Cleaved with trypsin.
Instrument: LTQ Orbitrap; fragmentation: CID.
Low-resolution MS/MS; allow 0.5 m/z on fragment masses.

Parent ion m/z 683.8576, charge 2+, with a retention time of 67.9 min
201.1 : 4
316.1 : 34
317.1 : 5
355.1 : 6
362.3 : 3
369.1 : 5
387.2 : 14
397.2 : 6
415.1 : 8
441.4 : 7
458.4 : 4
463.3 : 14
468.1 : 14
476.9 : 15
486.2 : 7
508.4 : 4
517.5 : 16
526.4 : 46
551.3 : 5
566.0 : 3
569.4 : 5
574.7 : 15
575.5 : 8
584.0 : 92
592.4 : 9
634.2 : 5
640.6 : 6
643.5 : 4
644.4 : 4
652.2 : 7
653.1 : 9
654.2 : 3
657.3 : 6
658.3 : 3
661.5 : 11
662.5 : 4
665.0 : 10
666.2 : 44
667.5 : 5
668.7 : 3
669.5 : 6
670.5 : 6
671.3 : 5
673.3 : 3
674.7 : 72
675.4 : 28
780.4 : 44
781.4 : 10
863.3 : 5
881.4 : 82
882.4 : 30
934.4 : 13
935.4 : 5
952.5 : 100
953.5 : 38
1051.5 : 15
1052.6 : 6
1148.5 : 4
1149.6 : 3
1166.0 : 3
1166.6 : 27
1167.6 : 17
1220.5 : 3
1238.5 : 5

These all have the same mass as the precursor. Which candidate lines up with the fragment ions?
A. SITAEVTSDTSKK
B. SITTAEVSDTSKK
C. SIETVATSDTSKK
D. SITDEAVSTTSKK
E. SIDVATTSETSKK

Choice E (SIDVATTSETSKK). Matching the b and y ions to the spectrum gives 8 for A, 8 for B, 8 for C, 7 for D and 18 for E.

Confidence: very high
Fragment ions:
362.3 → y3
463.3 → y4
592.4 → y5
780.4 → y7
881.4 → y8
441.4 → y8++
952.5 → y9
476.9 → y9++
1051.5 → y10
526.4 → y10++
1166.6 → y11
584.0 → y11++
201.1 → b2
316.1 → b3
415.1 → b4
486.2 → b5
1220.5 → b12
934.4 → y9-H2O
517.5 → y10-H2O++
1148.5 → y11-H2O
574.7 → y11-H2O++
397.2 → b4-H2O
569.4 → b6-H2O
387.2 → a4
468.1 → b5-H2O or y9-H2O++
674.7 → p-H2O++
781.4 → y7 13C
882.4 → y8 13C
953.5 → y9 13C
1052.6 → y10 13C
1167.6 → y11 13C